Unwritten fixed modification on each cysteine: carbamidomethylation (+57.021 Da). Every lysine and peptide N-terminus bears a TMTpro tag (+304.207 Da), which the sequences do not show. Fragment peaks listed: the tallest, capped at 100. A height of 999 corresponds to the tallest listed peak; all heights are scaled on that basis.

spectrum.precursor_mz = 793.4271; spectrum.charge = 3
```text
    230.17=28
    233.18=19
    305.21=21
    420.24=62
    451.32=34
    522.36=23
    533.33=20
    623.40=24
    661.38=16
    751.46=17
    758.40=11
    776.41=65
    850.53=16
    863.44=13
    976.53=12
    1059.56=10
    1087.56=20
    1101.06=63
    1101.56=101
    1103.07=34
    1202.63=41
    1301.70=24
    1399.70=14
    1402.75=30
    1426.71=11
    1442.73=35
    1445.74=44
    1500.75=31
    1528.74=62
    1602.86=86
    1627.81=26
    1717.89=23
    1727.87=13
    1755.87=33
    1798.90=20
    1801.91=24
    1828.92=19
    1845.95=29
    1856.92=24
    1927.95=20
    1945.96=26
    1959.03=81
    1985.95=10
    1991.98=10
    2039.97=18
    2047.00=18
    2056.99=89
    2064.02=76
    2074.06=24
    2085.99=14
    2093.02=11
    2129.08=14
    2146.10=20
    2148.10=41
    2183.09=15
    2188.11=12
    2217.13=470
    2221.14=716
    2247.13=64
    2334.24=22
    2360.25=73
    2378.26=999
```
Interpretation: DIQDSLTVSNEVQTAK + a sodium ion in place of a proton (+21.982 Da) (site open) (fairly high, 90%)
Protein match: F-actin-capping protein subunit alpha-2 (Capza2, Q3T1K5) | Position in protein: 211-226 | Species: Rattus norvegicus | Measured neutral mass: 2377.259 Da
Labelled peaks: {"whole tag": 305.21, "b1": 420.24, "y1": 451.32, "y2": 522.36, "b2": 533.33, "y3": 623.40, "b3": 661.38, "y4": 751.46, "b4-H2O": 758.40, "b4": 776.41, "y5": 850.53, "b5": 863.44, "b6": 976.53, "b7-H2O": 1059.56, "y8": 1202.63, "y9": 1301.70, "y10": 1402.75, "a11": 1500.75, "b11": 1528.74, "y12": 1602.86, "b12": 1627.81, "y13": 1717.89, "a13": 1727.87, "b13": 1755.87, "y14-NH3": 1828.92, "y14": 1845.95, "b14": 1856.92, "b15": 1927.95, "y15": 1959.03, "precursor": 2378.26}

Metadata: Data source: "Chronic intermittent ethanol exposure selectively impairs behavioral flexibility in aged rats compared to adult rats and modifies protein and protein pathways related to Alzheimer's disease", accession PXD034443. The material is from Rattus norvegicus. Proteolysis: trypsin. For these measurements the instrument was Q Exactive HF.